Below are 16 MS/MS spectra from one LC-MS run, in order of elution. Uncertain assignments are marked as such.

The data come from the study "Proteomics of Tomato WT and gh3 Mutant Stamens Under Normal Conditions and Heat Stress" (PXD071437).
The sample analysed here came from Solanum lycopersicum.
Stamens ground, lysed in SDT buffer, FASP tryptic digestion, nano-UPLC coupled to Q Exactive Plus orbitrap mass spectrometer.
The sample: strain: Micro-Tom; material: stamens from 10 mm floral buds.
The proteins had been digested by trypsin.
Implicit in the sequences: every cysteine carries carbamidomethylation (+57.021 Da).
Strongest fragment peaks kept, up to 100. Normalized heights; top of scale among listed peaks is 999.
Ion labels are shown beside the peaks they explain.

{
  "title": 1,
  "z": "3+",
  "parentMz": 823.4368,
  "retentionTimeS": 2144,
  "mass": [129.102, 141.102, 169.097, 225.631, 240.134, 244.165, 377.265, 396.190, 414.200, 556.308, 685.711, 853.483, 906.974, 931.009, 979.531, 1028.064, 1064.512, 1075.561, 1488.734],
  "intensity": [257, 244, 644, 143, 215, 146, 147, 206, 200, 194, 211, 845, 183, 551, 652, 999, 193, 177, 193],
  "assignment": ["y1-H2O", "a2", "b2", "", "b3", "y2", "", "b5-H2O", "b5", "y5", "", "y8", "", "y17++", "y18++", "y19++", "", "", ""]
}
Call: APASSPPPPKEEVAEKPVTPSQPK
Certainty: probable, 90%
Intensity explained: 81% | Source protein: Acetyltransferase component of pyruvate dehydrogenase complex (LOC101244498, A0A3Q7H441) | Precursor neutral mass: 2467.289 Da

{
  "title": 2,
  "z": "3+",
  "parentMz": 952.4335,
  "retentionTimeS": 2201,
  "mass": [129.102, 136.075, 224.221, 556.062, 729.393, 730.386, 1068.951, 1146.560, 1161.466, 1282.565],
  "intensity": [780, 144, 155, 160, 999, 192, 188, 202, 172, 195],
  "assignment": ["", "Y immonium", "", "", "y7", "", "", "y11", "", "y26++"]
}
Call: YKSELVDSSGSSSSGTHSQSDPSSSVPR
Certainty: uncertain, 60%
Precursor neutral mass: 2854.279 Da

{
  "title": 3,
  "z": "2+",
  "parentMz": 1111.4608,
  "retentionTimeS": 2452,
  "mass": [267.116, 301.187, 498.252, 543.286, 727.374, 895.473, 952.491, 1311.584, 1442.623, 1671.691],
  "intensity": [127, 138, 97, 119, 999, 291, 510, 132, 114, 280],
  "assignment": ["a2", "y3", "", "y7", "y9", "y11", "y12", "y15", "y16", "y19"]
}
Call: MYQGAGGDMDDEGPAPSGGGAGPK
Certainty: probable, 90%
Intensity explained: 97% | Precursor neutral mass: 2220.907 Da

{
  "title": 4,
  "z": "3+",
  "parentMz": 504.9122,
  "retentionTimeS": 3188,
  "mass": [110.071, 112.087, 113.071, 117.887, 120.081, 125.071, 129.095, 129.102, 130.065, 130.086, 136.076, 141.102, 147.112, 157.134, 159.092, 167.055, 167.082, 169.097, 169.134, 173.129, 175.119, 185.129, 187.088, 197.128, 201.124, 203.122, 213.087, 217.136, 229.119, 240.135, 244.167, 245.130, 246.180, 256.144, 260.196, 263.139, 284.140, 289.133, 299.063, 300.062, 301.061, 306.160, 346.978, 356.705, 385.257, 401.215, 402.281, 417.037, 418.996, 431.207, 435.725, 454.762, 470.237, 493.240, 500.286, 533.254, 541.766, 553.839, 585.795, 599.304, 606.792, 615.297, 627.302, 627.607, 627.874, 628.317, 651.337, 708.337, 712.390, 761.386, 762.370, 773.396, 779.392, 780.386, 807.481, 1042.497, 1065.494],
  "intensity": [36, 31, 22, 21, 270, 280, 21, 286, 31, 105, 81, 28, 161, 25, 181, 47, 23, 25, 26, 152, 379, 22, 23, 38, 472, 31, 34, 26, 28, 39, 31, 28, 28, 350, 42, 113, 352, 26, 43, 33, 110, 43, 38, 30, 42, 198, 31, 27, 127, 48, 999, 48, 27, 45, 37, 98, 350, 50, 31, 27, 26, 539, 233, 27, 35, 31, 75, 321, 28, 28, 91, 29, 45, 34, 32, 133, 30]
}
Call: no peptide assigned
Precursor neutral mass: 1511.715 Da

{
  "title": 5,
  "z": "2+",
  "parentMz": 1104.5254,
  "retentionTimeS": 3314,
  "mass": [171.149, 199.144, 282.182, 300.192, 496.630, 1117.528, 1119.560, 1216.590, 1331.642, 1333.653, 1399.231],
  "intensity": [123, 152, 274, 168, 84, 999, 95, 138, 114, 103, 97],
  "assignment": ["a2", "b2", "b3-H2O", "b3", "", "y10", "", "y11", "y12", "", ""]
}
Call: VVTIDGYEDVPANDENAMKK
Certainty: probable, 90%
Intensity explained: 84% | Source protein: Actinidain (LOC101246709, A0A3Q7G8Y1) | Precursor neutral mass: 2207.036 Da

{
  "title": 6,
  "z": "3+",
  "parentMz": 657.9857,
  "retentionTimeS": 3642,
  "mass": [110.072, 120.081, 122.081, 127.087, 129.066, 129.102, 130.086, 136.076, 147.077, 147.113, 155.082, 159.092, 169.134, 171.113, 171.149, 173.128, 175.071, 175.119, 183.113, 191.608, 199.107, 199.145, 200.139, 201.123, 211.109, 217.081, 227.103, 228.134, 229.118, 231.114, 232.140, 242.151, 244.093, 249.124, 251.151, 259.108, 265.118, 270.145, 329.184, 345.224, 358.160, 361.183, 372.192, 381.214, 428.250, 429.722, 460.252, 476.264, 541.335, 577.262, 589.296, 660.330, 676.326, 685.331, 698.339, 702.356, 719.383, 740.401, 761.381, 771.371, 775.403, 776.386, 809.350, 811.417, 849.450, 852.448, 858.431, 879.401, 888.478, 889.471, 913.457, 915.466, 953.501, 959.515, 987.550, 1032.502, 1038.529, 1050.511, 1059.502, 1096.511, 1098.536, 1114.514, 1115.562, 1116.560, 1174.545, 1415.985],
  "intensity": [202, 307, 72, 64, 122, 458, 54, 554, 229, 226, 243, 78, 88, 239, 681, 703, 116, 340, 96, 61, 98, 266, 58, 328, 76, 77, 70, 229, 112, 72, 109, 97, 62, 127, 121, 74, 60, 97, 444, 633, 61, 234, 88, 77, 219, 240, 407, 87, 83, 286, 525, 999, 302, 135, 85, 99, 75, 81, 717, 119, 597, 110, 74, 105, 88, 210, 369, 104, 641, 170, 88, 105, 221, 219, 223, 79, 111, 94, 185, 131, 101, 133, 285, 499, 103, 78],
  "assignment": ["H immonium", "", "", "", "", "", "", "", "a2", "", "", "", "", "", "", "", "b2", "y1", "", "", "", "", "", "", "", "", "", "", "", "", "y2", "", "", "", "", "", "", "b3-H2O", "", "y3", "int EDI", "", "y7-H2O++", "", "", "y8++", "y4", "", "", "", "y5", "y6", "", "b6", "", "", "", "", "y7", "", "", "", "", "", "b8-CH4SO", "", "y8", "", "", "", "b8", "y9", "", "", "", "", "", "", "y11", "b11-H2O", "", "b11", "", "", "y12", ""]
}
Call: SSLM(ox)LHIDGSGPTAEDIGR
Certainty: secure, 99%
Intensity explained: 34% | Source protein: mitochondrial processing peptidase (A0A3Q7GGP4) | Precursor neutral mass: 1970.935 Da
Further peaks fit a co-eluting peptide: SIQVIVVTDGER [z=2] - b2 201.12 | b3 329.18 | y3 361.18 | b4 428.25 | b5 541.34 | y5 577.26 | y6 676.33 | y8 888.48 | y9 987.55

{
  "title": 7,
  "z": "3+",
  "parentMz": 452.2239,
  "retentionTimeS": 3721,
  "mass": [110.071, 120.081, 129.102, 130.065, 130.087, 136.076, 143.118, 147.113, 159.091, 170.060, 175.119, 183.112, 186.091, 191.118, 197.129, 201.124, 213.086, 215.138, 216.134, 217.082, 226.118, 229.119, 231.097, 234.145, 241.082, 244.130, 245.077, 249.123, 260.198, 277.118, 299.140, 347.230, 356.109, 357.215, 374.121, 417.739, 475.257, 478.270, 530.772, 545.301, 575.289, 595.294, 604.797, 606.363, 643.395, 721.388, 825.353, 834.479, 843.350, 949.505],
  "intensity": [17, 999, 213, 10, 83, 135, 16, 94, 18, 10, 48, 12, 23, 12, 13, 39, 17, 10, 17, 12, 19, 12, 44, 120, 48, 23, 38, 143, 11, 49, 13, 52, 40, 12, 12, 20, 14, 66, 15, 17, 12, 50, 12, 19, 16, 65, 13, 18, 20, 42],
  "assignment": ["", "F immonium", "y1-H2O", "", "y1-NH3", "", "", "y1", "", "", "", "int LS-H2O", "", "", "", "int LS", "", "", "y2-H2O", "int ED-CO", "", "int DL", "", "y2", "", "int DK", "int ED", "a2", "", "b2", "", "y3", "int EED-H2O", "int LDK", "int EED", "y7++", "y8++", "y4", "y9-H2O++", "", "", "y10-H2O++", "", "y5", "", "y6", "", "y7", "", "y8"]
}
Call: FEEDLDKMLSK
Certainty: secure, 99%
Intensity explained: 80% | Source protein: Formate dehydrogenase, mitochondrial (fdh, Q5NE18) | Precursor neutral mass: 1353.650 Da

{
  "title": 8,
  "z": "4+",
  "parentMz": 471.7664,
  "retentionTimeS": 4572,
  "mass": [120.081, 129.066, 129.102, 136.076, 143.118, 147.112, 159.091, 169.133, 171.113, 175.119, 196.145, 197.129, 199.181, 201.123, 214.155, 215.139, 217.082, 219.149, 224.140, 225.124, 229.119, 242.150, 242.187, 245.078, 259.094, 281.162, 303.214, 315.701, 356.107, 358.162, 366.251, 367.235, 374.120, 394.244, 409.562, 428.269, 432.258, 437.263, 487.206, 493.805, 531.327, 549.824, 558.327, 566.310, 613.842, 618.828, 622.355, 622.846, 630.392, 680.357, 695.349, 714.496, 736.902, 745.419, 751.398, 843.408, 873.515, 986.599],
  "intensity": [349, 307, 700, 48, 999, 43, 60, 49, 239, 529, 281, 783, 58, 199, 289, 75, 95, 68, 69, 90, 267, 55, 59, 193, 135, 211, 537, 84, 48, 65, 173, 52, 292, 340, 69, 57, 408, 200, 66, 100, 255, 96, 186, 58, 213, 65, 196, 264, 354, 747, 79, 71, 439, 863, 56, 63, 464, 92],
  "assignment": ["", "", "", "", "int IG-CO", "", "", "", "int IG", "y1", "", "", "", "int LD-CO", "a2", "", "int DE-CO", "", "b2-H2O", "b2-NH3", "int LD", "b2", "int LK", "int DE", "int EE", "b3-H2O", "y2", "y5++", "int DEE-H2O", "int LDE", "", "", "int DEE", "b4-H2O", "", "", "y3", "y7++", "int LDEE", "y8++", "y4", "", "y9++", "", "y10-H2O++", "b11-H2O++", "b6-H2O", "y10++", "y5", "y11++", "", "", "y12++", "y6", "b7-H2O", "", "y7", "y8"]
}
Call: QIGILDEELKDVVEKR
Certainty: secure, 99%
Intensity explained: 73% | Source protein: Proton pump-interactor 1 (LOC101256399, A0A3Q7HEM1) | Precursor neutral mass: 1883.036 Da

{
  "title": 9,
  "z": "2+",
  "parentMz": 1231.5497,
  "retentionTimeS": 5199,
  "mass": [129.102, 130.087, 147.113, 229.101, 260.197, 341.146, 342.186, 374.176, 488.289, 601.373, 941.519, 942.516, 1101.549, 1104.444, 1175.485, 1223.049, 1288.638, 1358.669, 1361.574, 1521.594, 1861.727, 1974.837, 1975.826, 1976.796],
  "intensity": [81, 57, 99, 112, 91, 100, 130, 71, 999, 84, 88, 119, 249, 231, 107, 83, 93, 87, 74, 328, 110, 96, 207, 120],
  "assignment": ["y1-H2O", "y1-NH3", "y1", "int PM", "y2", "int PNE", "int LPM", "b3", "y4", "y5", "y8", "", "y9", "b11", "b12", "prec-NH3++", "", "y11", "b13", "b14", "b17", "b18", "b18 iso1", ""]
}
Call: (pyro)-QVYGGDGGSYHAWCPNELPMLK
Certainty: probable, 90%
Intensity explained: 91% | Source protein: Cupin type-1 domain-containing protein (LOC101264181, A0A3Q7JQU3) | Precursor neutral mass: 2461.085 Da

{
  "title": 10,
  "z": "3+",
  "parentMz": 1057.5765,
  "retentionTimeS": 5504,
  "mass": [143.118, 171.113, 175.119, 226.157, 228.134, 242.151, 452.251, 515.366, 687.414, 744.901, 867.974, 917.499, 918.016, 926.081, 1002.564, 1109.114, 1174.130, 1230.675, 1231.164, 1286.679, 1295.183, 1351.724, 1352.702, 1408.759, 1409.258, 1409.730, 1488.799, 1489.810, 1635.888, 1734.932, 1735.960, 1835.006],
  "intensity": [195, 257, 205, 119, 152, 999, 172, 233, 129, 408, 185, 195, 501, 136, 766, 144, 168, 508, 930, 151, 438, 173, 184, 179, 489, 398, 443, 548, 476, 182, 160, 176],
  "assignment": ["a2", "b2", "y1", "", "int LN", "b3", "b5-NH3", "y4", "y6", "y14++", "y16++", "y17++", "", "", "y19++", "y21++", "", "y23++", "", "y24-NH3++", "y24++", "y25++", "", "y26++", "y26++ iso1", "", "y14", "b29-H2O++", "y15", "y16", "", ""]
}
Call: GIALNLENENVGIVVFGSDTAIKEGDLVKR
Certainty: secure, 99%
Intensity explained: 73% | Precursor neutral mass: 3169.708 Da

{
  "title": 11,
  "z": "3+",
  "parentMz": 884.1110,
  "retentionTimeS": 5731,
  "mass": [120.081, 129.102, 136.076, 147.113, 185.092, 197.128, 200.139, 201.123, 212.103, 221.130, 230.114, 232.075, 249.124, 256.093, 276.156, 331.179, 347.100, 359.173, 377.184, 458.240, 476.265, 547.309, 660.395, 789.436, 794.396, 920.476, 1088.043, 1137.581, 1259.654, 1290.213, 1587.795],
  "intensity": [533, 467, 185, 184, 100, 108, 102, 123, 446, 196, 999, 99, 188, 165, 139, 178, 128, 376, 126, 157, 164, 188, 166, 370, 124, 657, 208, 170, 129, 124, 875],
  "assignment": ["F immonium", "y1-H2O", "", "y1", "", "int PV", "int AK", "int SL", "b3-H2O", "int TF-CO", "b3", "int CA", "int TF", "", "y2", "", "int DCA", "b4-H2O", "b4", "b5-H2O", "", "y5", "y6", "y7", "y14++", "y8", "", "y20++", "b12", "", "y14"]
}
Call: GATFVIDCAKPVEDNIMEIASLEK
Certainty: probable, 90%
Intensity explained: 86% | Source protein: Large ribosomal subunit protein eL22 (LOC101258008, A0A3Q7ENP1) | Precursor neutral mass: 2649.311 Da

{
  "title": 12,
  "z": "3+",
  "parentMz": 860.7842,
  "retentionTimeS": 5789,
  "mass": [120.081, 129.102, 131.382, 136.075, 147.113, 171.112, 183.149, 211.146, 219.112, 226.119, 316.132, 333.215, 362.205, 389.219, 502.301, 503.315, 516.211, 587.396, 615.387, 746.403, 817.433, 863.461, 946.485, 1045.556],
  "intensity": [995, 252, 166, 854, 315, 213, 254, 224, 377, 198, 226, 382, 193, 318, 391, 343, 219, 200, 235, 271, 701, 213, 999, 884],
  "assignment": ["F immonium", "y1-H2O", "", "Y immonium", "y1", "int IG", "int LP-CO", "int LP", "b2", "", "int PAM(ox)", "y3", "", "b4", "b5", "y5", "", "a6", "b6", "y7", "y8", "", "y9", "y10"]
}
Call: FAIGLLPAM(ox)LGGQSYVEAQDGISVK
Certainty: probable, 90%
Intensity explained: 90% | Precursor neutral mass: 2579.331 Da

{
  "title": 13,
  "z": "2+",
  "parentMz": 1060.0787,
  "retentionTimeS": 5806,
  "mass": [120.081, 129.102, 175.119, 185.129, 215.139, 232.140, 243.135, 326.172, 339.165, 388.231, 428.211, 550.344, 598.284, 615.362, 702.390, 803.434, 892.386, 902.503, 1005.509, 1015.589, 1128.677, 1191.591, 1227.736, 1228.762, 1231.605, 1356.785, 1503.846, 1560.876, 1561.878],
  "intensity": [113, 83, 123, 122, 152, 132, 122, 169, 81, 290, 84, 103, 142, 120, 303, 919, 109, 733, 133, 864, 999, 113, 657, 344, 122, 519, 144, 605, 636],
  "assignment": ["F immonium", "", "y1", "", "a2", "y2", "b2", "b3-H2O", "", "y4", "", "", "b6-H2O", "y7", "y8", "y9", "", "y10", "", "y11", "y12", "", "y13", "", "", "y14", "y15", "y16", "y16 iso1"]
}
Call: ELTSQGFEVILVTSGAVGVGR
Certainty: secure, 99%
Intensity explained: 86% | Source protein: Delta-1-pyrroline-5-carboxylate synthase (LOC101244293, A0A3Q7GTM3) | Precursor neutral mass: 2118.143 Da

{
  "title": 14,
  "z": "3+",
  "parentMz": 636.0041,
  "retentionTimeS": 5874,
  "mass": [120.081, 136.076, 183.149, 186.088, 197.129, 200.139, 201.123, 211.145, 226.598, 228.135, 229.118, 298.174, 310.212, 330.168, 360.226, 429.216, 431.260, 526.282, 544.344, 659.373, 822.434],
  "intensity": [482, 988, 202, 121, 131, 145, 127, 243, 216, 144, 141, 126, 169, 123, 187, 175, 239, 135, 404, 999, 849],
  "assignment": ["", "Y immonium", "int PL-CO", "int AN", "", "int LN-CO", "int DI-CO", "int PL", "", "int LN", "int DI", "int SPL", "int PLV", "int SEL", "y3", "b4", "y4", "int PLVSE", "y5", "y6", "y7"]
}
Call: MSPLVSELNLYDIANVK
Certainty: probable, 90%
Intensity explained: 87% | Source protein: malate dehydrogenase (A0A3Q7GH43) | Precursor neutral mass: 1904.990 Da

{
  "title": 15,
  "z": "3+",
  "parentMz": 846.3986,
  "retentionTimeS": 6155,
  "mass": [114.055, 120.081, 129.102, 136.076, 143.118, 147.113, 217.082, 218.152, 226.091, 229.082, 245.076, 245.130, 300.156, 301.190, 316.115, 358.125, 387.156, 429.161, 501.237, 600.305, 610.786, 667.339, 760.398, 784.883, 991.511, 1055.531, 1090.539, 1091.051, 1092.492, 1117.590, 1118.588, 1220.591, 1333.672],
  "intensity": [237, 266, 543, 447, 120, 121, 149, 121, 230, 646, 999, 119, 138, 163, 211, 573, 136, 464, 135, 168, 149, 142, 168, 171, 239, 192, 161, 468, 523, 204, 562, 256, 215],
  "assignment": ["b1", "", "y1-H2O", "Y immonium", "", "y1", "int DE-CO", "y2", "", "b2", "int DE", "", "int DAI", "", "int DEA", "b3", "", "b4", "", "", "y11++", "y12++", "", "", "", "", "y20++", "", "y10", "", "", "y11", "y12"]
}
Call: (ac)-ADEAEDAILAYLKDNDEISNSAK
Certainty: probable, 90%
Intensity explained: 65% | Source protein: phenylalanine--tRNA ligase (LOC101268820, A0A3Q7FAJ4) | Precursor neutral mass: 2536.174 Da

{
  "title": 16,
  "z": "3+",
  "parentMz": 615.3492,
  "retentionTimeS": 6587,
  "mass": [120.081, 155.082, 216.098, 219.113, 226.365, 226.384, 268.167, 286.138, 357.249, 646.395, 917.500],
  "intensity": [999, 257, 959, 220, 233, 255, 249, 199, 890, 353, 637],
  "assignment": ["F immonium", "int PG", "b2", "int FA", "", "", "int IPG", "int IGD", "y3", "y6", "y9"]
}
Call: TNIPGIFAIGDVAAFPLK
Certainty: uncertain, 60%
Precursor neutral mass: 1843.026 Da